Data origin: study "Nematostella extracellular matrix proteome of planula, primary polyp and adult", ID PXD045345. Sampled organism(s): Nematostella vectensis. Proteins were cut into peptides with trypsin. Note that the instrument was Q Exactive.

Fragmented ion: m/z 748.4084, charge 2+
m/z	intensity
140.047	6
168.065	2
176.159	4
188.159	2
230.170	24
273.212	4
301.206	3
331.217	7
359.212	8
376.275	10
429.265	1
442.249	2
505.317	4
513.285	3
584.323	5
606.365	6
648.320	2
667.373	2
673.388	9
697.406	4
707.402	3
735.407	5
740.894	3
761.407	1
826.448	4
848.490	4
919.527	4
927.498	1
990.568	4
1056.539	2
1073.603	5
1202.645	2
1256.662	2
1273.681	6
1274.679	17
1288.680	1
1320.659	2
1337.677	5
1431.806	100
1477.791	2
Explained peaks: {"376.275": "y1 +K(tmt)", "505.317": "y2 +E", "606.365": "y3 +T", "735.407": "y4 +E", "848.490": "y5 +I", "919.527": "y6 +A", "990.568": "y7 +A", "359.212": "b1 +(tmt)-E", "648.320": "b4 +M(ox)AA", "761.407": "b5 +I", "1073.603": "y8-64", "442.249": "b2-64", "513.285": "b3-64", "584.323": "b4-64", "697.406": "b5-64", "826.448": "b6-64", "927.498": "b7-64", "1056.539": "b8-64", "331.217": "a1", "230.170": "cleaved tag"}
Proposed peptide: (tmt)-EM(ox)AAIETEK(tmt) (99%)
PTMs: a TMT 6/10/11-plex tag on the N-terminus, oxidation on M2 and a TMT 6/10/11-plex tag on K9
Chemical formula: C58[13C]8H112N12[15N]2O22S
Matched intensity: 37%
Bond coverage: 8 of 8
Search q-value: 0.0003
Observed mass: 1494.802 Da